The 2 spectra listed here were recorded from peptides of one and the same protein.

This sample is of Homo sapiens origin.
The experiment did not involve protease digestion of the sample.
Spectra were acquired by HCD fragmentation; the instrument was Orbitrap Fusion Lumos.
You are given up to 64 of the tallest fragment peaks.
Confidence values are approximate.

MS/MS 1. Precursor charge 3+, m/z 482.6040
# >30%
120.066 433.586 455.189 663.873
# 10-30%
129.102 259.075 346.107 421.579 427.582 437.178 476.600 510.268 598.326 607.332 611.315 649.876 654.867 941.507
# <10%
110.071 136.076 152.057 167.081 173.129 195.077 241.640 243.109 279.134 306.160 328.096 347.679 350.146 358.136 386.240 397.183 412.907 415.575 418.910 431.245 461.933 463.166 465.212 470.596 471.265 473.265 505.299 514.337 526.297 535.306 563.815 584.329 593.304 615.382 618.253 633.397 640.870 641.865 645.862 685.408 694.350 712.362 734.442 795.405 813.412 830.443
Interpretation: [Gln->pyro-Glu]-QERITTTKKGSIT (99%)
Marked peaks: y1 = 120.066, b5^2 = 306.160, b6-18^2 = 347.679, internal KGSI = 386.240, b3 = 397.183, precursor-18^3 = 476.600, y5 = 505.299, b4 = 510.268, b9-18^2 = 526.297, b9^2 = 535.306, b10^2 = 563.815, b5-18 = 593.304, b11-18^2 = 598.326, b11^2 = 607.332, b5 = 611.315, y6-18 = 615.382, y6 = 633.397, b12-18^2 = 654.867, b12^2 = 663.873, b6-18 = 694.350, b6 = 712.362, y7 = 734.442, b7-18 = 795.405, b7 = 813.412, b8 = 941.507

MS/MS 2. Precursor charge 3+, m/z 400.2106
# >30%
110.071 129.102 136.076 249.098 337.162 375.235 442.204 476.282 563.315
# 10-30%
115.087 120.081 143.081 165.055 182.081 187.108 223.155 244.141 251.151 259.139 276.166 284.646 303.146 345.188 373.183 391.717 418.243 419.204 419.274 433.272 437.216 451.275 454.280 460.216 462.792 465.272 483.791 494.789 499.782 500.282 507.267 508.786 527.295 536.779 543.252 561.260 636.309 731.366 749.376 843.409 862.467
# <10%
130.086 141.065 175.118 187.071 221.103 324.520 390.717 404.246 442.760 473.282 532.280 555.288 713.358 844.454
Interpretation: AQHLGESTVRT (99%)
Marked peaks: H immonium = 110.071, y2-17 = 259.139, y2 = 276.166, b3 = 337.162, y3 = 375.235, internal HLGE = 437.216, y4 = 476.282, b5 = 507.267, y10-18^2 = 555.288, y5 = 563.315, b6 = 636.309, y7-18 = 731.366, y7 = 749.376, y8-18 = 844.454, y8 = 862.467

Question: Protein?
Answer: ATP synthase F(1) complex subunit beta, mitochondrial (ATP5F1B, P06576).

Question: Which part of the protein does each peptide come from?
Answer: AQHLGESTVRT (100-110), QERITTTKKGSIT (343-355).

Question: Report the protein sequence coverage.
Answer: The protein has 529 residues and they cover 24 of them (5%).